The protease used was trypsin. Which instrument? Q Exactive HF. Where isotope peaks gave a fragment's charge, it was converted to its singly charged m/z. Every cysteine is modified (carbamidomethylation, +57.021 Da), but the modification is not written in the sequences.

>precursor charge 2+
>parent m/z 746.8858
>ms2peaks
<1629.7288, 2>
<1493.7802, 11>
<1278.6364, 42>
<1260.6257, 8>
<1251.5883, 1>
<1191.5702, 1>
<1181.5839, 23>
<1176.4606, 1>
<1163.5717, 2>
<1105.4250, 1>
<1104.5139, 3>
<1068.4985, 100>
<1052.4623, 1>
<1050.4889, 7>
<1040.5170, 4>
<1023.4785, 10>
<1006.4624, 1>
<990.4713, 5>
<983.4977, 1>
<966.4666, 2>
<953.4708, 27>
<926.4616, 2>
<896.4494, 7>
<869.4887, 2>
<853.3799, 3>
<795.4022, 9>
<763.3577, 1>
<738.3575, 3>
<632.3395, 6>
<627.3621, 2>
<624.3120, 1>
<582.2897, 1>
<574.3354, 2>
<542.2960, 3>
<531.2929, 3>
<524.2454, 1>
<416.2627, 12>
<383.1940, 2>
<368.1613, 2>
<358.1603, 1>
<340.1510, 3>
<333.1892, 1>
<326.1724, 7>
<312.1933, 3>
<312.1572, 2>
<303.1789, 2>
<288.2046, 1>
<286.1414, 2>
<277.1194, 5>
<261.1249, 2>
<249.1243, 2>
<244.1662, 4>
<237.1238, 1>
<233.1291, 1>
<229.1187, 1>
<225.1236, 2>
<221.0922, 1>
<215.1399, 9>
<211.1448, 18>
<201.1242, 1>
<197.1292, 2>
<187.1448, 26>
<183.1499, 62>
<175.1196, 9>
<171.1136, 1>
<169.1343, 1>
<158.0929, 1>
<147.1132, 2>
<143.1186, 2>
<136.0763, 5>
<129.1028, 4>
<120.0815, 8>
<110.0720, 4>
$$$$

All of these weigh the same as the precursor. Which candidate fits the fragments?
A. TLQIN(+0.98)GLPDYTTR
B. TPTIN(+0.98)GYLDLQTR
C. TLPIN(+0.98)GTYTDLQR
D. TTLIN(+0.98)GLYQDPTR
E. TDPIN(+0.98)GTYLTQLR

C - TLPIN(+0.98)GTYTDLQR.

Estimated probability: 0.99
Annotated peaks:
175.1196	y1
303.1789	y2
416.2627	y3
531.2929	y4
632.3395	y5
795.4022	y6
896.4494	y7
953.4708	y8
1068.4985	y9
1181.5839	y10
1278.6364	y11
215.1399	b2
312.1933	b3
158.0929	y1-NH3
1050.4889	y9-H2O
1163.5717	y10-H2O
582.2897	y10-H2O^2
1260.6257	y11-H2O
197.1292	b2-H2O
187.1448	a2
183.1499	internal LP-CO
201.1242	internal IN(+0.98)-CO
211.1448	internal LP
229.1187	internal IN(+0.98)
286.1414	internal IN(+0.98)G
326.1724	internal PIN(+0.98)
383.1940	internal PIN(+0.98)G
136.0763	imm. Y